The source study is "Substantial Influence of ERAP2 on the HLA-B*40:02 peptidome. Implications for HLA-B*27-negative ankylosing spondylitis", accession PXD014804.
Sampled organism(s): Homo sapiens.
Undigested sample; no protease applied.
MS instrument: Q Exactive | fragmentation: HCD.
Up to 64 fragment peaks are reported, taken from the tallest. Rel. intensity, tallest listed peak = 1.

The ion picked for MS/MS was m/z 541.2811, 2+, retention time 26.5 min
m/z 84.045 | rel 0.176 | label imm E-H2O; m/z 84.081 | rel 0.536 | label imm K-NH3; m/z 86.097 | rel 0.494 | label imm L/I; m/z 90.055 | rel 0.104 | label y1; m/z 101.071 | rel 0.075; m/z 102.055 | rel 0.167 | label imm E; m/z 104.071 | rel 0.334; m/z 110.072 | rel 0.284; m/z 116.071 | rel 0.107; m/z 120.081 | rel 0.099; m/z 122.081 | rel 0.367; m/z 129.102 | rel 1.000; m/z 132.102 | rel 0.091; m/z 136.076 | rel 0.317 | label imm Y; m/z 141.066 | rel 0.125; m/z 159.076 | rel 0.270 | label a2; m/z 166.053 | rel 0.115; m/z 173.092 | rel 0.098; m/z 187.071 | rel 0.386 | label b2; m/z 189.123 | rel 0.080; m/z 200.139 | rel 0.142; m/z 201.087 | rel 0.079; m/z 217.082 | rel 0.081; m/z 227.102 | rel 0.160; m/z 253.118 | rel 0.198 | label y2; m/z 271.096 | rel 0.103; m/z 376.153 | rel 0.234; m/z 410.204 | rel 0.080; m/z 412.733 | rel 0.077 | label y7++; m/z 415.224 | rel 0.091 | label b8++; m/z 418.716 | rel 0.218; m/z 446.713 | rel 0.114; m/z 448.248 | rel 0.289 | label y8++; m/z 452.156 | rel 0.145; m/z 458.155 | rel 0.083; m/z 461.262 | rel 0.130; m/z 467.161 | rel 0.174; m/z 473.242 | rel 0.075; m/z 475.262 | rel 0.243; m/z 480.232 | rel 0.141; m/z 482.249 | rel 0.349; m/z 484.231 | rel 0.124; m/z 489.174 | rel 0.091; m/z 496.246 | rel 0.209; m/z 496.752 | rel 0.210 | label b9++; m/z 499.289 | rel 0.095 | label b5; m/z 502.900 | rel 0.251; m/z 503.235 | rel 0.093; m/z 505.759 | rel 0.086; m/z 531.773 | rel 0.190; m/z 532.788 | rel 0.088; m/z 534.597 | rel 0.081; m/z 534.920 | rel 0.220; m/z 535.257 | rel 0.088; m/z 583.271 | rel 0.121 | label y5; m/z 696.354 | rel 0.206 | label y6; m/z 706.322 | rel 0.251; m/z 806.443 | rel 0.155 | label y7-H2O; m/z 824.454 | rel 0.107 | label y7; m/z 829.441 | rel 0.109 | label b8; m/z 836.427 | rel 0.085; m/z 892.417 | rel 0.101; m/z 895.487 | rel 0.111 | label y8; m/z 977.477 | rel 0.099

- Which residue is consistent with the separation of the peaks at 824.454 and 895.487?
  Spacing 71.033 -> alanine (A), residue mass 71.037.

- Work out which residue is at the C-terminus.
  A, that is, alanine.

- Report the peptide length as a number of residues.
  10 residues.

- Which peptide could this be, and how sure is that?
  GEAKIKSDYA
Confidence in the match: 0.99